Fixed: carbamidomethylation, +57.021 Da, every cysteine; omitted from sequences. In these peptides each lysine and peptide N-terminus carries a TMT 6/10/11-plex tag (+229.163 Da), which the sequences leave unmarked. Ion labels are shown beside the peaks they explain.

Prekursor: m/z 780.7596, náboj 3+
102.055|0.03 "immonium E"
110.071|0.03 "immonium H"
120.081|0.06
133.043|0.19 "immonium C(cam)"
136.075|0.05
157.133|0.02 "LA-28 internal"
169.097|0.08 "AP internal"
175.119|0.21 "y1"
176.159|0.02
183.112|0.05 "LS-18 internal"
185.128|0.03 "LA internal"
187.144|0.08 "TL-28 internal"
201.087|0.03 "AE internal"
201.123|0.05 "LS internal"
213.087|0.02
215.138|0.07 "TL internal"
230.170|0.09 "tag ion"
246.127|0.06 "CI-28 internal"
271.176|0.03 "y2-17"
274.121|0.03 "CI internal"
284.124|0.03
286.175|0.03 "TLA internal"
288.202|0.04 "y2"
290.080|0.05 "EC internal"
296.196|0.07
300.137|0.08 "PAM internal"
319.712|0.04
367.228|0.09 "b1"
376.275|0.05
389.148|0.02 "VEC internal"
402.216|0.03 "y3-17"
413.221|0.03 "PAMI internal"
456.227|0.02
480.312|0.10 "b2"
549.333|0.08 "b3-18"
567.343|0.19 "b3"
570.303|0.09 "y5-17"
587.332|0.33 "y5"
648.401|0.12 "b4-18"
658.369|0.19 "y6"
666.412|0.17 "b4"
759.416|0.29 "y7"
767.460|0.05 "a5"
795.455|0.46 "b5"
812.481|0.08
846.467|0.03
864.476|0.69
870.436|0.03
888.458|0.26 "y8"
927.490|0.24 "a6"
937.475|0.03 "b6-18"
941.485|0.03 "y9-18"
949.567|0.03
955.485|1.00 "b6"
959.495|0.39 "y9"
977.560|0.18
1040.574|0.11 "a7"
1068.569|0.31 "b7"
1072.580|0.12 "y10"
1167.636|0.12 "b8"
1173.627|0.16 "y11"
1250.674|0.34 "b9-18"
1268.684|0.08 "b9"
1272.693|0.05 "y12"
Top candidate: HLSVECIVTLAETAPAMIR [0.99]
Formula: C99[13C]4H175N26[15N]O30S2
Bonds covered: 16 of 18
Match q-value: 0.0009
Protein: Importin-5 (NEMVEDRAFT_v1g235624, A7SKV7)
Species: Nematostella vectensis

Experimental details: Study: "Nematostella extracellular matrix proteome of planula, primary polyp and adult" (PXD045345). Source organism: Nematostella vectensis. Recorded for this sample: material: decellularized mesoglea (extracellular matrix). Digested with trypsin. Recorded on Q Exactive.